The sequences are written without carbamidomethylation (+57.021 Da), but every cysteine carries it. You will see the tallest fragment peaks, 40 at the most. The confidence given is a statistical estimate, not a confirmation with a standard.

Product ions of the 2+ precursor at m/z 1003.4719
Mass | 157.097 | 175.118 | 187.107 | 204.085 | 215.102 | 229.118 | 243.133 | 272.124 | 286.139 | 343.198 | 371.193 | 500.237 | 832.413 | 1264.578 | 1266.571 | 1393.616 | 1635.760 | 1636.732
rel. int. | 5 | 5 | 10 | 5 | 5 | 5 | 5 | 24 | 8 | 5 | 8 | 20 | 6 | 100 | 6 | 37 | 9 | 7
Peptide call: DVGVEIEPYGDLNTEAER [probable]
Modifications: none; Elemental formula: C85H132N22O34; Error: +0.8 ppm; Explained intensity: 93%; Bond coverage: 8 of 17; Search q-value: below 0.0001; Observed mass: 2004.929 Da; Stretches of unproven order: D1-V2, P8-D11, L12-E17
Interpreted peaks:
175.118  y1
832.413  y7
1264.578  y11
1393.616  y12
1635.760  y14
215.102  b2
272.124  b3
371.193  b4
500.237  b5
187.107  a2
343.198  a4
157.097  internal-VG
229.118  internal-VE
243.133  internal-EI
286.139  internal-GVE

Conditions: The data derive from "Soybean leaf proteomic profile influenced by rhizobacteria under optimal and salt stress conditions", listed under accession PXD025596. The specimen is from Glycine max. Sample details: material: leaf; setting: growth chamber, vermiculite; time: 28 days after planting. The proteins underwent trypsin digestion. These spectra were measured on Q Exactive HF.